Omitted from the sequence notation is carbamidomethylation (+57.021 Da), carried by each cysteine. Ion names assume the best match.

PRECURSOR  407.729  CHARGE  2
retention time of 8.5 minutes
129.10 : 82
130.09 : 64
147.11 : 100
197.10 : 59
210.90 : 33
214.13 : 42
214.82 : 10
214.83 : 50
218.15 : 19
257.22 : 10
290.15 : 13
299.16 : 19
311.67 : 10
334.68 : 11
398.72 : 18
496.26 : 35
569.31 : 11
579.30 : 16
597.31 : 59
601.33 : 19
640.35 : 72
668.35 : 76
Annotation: 129.10: y1-H2O+, 130.09: y1-NH3+, 147.11: y1+, 197.10: b2-NH3+, 214.13: b2+, 218.15: y2+, 290.15: b6-H2O++, 299.16: b6++, 334.68: b7++, 398.72: precursor-H2O++, 496.26: b5+, 569.31: a6+, 579.30: b6-H2O+, 597.31: b6+, 601.33: y6+, 640.35: a7+, 668.35: b7+
First choice: GRPGQTAK (confident, 98%)
Chemical formula: C33H59N13O11 | Intensity explained: 86% | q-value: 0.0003 | From protein: Unconventional myosin-Va (Myo5a, Q99104) | Protein's organism: Mus musculus

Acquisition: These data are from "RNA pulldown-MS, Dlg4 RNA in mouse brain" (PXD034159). The sample comes from Mus musculus. The sample: material: brain lysate; extract: RNA pulldown eluate (biotin elution). Protease for the digest: trypsin. The instrument used was Q Exactive HF.